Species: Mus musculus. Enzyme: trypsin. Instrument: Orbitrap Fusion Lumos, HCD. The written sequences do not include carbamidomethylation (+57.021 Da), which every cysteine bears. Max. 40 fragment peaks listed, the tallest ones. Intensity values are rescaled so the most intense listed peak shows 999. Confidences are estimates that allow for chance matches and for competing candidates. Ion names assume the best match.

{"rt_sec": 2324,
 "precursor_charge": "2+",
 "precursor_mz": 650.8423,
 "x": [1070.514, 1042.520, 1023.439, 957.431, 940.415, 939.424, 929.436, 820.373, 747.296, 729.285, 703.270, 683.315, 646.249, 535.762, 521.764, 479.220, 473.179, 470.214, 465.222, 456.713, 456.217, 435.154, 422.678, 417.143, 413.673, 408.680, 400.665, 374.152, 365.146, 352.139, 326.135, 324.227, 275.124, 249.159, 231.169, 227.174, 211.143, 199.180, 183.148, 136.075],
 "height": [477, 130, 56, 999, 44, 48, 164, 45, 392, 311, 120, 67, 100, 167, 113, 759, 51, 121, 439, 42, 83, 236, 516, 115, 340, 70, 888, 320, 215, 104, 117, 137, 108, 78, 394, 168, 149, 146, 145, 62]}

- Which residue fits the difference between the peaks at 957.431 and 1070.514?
  The residue matching the gap of 113.083 is leucine or isoleucine (L/I), residue mass 113.084.

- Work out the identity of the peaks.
  231.169  y2
275.124  b2
435.154  b3
646.249  b5
747.296  b6
374.152  b6^2
422.678  b7^2
957.431  b8
479.220  b8^2
1070.514  b9
535.762  b9^2
417.143  b3-H2O
729.285  b6-H2O
365.146  b6-H2O^2
413.673  b7-H2O^2
939.424  b8-H2O
470.214  b8-H2O^2
929.436  a8
1042.520  a9
183.148  int(PI-CO)
199.180  int(II-CO)
211.143  int(PI)
227.174  int(II)
324.227  int(PII)
473.179  int(CPNT)

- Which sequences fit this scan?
  HHCPNTPIILV 99%

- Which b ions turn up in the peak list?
  b2, b3, b5, b6, b7, b8 and b9.

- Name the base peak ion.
  m/z 957.431 is due to b8, that is, the first 8 residues (HHCPNTPI), charge 1+.